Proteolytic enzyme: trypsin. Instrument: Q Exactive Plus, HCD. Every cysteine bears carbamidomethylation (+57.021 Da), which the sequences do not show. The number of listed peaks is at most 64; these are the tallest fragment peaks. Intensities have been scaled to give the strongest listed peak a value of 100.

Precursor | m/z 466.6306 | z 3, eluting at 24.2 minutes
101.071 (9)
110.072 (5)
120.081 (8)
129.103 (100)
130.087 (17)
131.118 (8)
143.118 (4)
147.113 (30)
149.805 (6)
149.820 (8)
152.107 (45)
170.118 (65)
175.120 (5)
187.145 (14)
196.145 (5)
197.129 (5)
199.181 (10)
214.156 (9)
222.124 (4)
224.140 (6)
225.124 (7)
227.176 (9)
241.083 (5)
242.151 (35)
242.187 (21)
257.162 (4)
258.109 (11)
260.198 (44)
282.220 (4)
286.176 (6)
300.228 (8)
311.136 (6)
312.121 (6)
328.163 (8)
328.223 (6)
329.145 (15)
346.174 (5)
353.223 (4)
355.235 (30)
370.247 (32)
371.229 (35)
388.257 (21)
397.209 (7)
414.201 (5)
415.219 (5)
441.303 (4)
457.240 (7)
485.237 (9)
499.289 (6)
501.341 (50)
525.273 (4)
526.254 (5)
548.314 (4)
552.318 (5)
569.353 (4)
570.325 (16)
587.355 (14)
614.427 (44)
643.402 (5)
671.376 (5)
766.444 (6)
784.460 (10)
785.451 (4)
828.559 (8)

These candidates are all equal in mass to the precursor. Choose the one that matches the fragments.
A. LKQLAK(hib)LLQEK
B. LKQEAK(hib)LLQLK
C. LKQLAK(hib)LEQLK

The answer is B, LKQEAK(hib)LLQLK. The number of matched b and y ions is 4 for A, 11 for B and 6 for C.

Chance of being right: 90%
Annotation: 101.071 Imm-Q, 129.103 y_1-H2O, 130.087 y_1-NH3, 147.113 y_1, 242.187 b_2, 260.198 y_2, 311.136 QEA-H2O internal, 329.145 QEA internal, 353.223 b_3-NH3, 355.235 LLQ internal, 370.247 b_3, 371.229 y_3-NH3, 388.257 y_3, 397.209 EAK(hib)-H2O internal, 415.219 EAK(hib) internal, 457.240 KQEA internal, 499.289 b_4, 501.341 y_4, 552.318 b_5-H2O, 570.325 b_5, 614.427 y_5, 766.444 b_6-H2O, 784.460 b_6, 828.559 y_6